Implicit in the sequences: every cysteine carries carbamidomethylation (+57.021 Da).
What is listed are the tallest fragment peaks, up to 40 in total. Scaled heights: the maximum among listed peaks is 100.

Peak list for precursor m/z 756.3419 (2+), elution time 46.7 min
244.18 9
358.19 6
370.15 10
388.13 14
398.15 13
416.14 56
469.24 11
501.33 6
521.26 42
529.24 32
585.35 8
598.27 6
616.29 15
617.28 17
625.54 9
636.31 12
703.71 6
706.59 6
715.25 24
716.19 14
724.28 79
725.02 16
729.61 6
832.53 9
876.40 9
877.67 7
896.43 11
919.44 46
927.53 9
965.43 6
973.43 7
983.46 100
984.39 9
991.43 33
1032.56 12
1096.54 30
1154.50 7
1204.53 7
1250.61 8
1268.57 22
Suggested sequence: (+27.99)-YSHISM(+15.99)LDYNPK (prob. 70%); alternatively YS(+27.99)HISM(+15.99)LDYNPK (prob. 15%)
Too few site-determining ions to place the modification firmly.
Annotated peaks (first sequence): 244.18 (y2), 358.19 (y3), 388.13 (a3), 398.15 (b3-H2O), 416.14 (b3), 501.33 (a4), 521.26 (y4), 529.24 (b4), 598.27 (b5-H2O), 616.29 (b5), 617.28 (y10++), 636.31 (y5), 876.40 (b7), 896.43 (y7), 965.43 (y8-H2O), 973.43 (b8-H2O), 983.46 (y8), 984.39 (y8 iso1), 991.43 (b8), 1096.54 (y9), 1154.50 (b9), 1250.61 (b10-H2O), 1268.57 (b10)

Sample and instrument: The study covers Mus musculus and Rattus norvegicus. The sample: method: Orbitrap Elite, nanoLC-MS/MS, CID top-10, positive; genotype: wild type; treatment: affinity purification with anti-His-tag antibody. Digestion enzyme: trypsin. Fragment ions were generated by CID. The fragment scans are low resolution (about ±0.5 m/z).